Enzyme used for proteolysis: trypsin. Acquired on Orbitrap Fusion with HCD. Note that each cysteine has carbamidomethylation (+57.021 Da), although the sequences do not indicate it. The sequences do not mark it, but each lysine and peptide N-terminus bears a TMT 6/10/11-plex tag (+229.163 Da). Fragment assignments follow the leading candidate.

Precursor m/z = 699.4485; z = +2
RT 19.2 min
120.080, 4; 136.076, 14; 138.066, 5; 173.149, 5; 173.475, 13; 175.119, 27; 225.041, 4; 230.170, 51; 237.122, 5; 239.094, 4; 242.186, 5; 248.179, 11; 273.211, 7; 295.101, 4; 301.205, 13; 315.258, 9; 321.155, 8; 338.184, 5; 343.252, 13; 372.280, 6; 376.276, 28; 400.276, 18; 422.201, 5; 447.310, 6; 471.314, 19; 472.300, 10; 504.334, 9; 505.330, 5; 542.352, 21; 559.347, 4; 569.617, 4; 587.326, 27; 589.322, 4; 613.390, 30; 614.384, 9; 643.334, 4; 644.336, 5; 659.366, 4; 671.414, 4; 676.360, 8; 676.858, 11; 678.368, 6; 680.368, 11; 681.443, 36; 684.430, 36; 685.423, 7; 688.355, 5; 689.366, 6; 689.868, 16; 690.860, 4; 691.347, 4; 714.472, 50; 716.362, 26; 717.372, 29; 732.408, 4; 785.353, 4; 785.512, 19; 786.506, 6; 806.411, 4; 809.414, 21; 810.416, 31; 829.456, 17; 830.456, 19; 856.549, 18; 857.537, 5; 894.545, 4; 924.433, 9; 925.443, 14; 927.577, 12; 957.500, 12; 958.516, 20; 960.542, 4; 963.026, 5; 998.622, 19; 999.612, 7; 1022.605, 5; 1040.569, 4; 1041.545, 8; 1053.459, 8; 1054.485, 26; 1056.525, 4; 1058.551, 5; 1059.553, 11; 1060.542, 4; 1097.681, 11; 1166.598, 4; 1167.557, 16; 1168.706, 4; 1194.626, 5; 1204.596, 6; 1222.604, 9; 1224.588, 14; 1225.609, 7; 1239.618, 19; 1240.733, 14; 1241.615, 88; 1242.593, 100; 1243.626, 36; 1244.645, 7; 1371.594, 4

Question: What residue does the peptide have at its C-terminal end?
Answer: Residue: lysine (K).

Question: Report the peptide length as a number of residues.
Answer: The peptide is 11 residues long.

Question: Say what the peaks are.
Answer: {"y1": 376.276, "y2": 447.310, "y3": 504.334, "y5": 714.472, "y6": 785.512, "y7": 856.549, "y8": 927.577, "y9": 998.622, "y10": 1097.681, "b1": 301.205, "b2": 400.276, "b3": 471.314, "b4": 542.352, "b5": 613.390, "b6": 684.430, "b8": 894.545, "b10": 1022.605, "a1": 273.211, "a2": 372.280, "intact tag": 230.170}

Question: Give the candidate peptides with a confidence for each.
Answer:
* AVAAAAPLGAK | 99%

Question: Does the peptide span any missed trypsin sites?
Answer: None were missed.

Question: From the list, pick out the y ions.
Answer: y1, y2, y3, y5, y6, y7, y8, y9 and y10.

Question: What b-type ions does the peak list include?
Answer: b1, b2, b3, b4, b5, b6, b8 and b10.